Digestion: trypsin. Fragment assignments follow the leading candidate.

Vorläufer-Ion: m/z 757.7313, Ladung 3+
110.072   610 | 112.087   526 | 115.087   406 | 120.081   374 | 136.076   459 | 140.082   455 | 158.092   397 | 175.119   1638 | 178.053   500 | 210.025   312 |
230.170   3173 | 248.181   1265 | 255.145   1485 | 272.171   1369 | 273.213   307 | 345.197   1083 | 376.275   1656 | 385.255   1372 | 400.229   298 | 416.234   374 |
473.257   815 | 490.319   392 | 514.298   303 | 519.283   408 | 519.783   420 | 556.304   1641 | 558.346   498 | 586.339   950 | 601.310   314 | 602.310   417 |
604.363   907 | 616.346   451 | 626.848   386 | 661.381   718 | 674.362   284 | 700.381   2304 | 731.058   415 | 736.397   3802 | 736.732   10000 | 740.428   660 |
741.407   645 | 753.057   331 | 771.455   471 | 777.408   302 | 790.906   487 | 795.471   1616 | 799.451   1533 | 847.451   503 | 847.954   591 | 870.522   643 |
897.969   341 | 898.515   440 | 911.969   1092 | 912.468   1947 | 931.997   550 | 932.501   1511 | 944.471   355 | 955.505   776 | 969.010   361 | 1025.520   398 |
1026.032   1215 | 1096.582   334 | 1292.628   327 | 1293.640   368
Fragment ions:
y1 175.119
y2 272.171
y3 385.255
y4 514.298
y7 795.471
y8 955.505
y9++ 556.304
b1 345.197
b2 416.234
b3 473.257
b4 586.339
b5 700.381
b6 799.451
b7 898.515
y1-NH3 158.092
y2-NH3 255.145
b9-CH4SO 1096.582
a4 558.346
a6 771.455
a7 870.522
p-CH4SO+++ 736.397
imm. R-NH3 112.087
cleaved tag 230.170
Rank 1: (tmt)-DAGLNVVM(ox)DRC(cam)PAIEIPR - very high
Calculated mass: 2270.1714 Da | Mass error: +0.3 ppm | Bonds covered: 14 of 17 | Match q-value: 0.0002 | Neutral mass: 2270.172 Da | Stretches of unproven order: M8-D9, P12-I14